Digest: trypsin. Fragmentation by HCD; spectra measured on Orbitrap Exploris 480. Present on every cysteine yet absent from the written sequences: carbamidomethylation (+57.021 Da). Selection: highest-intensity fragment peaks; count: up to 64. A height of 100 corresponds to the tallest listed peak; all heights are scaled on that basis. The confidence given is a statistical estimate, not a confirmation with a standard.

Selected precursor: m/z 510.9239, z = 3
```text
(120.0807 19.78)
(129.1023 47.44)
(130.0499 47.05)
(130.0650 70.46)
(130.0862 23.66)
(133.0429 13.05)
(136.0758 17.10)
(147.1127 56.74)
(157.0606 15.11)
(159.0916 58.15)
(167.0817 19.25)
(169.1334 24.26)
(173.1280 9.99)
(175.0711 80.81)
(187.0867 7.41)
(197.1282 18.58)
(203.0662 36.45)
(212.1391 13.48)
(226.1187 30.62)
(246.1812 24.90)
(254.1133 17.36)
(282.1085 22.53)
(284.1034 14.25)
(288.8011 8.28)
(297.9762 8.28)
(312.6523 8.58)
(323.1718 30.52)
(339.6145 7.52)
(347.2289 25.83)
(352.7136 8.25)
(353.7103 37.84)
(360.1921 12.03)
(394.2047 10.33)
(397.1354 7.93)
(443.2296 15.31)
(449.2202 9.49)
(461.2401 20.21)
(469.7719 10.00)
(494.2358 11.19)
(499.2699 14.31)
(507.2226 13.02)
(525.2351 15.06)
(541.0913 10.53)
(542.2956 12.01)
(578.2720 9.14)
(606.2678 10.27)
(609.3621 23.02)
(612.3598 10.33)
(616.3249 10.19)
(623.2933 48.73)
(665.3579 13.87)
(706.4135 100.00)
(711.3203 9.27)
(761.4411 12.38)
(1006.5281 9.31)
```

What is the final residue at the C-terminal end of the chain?
Lysine, written K.

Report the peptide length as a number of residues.
It contains 13 residues.

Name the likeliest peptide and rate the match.
DSPPQWNPVYTVK (prob. 0.99)

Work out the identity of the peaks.
147.1127 = y1, 246.1812 = y2, 347.2289 = y3, 609.3621 = y5, 706.4135 = y6, 353.7103 = y6^2, 1006.5281 = y8, 616.3249 = y10^2, 203.0662 = b2, 525.2351 = b5, 129.1023 = y1-H2O, 130.0862 = y1-NH3, 282.1085 = b3-H2O, 507.2226 = b5-H2O, 175.0711 = a2, 169.1334 = PV-CO internal, 197.1282 = PV internal, 226.1187 = PQ internal, 323.1718 = PPQ internal, 360.1921 = PVY internal, 461.2401 = PVYT internal, 623.2933 = PPQWN internal, 136.0758 = Imm-Y, 159.0916 = Imm-W